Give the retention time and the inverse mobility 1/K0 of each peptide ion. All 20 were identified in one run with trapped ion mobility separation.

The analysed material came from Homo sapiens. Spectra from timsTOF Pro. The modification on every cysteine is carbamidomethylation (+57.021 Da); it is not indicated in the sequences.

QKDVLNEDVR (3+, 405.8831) RT 24.2 min; 1/K0 = 0.774
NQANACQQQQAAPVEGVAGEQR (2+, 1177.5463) RT 32.7 min; 1/K0 = 1.197
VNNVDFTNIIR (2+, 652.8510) RT 62.5 min; 1/K0 = 0.947
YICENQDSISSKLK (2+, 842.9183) RT 35.8 min; 1/K0 = 1.097
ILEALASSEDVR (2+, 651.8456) RT 51.1 min; 1/K0 = 0.983
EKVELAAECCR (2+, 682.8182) RT 25.0 min; 1/K0 = 0.954
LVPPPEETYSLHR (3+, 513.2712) RT 42.7 min; 1/K0 = 0.804
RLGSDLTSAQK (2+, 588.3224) RT 20.8 min; 1/K0 = 0.899
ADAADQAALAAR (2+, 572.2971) RT 28.3 min; 1/K0 = 0.891
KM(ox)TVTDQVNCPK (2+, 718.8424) RT 19.0 min; 1/K0 = 0.994
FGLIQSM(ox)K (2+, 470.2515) RT 38.1 min; 1/K0 = 0.835
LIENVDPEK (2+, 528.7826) RT 34.2 min; 1/K0 = 0.855
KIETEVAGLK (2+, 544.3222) RT 30.1 min; 1/K0 = 0.878
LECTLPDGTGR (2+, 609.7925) RT 34.9 min; 1/K0 = 0.901
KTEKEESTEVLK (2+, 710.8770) RT 13.7 min; 1/K0 = 1.012
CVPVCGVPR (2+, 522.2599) RT 33.0 min; 1/K0 = 0.857
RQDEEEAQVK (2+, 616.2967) RT 3.9 min; 1/K0 = 0.921
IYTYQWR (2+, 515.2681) RT 43.7 min; 1/K0 = 0.871
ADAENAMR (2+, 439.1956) RT 10.5 min; 1/K0 = 0.790
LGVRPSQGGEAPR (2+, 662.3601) RT 21.4 min; 1/K0 = 0.978